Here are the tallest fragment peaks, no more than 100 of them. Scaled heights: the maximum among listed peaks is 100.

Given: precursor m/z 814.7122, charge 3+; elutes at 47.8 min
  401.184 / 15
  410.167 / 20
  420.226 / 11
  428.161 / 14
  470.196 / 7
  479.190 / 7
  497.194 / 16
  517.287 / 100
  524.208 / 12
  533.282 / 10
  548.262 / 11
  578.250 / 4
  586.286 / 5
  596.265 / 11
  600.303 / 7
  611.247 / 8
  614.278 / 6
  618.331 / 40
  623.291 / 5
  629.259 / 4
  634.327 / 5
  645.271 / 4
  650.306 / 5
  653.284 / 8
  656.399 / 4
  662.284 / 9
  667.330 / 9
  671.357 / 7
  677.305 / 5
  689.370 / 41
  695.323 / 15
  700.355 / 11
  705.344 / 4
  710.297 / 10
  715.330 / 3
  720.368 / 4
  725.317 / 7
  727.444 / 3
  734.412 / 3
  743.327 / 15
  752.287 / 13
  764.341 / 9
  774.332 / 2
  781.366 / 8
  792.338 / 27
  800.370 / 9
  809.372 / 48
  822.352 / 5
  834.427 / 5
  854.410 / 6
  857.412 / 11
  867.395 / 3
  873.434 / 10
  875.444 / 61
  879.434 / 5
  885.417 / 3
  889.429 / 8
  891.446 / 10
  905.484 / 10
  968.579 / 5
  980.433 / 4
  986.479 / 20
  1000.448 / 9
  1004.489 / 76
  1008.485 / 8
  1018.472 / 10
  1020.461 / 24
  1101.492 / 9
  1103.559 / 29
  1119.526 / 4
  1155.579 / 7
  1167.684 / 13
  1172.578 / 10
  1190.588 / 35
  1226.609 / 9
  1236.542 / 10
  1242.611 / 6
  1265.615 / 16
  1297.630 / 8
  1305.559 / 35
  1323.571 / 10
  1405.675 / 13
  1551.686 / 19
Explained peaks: y3 (420.23), y4 (517.29), y5 (618.33), y6 (689.37), y7 (875.44), y8 (1004.49), y9 (1103.56), y10 (1190.59), y12 (1405.68), b3 (401.18), b4 (548.26), b5 (695.32), b6 (809.37), y6-H2O (671.36), y8-H2O (986.48), y10-H2O (1172.58), y19-H2O++ (1119.53), b5-H2O (677.31), b6-NH3 (792.34), a5 (667.33), a6 (781.37)
Peptide matches:
1) WVDFFNP[Oxidation]DSQSVEWATPWSK	0.65
Precursor neutral mass: 2441.115 Da

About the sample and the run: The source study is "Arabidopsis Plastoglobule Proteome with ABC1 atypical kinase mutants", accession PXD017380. The sample derives from Arabidopsis thaliana. The sample: strain: Col-0; time: 2.5 weeks growth; medium: soil, 16 hour photoperiod. Protease: trypsin. What were the spectra measured on? Q Exactive.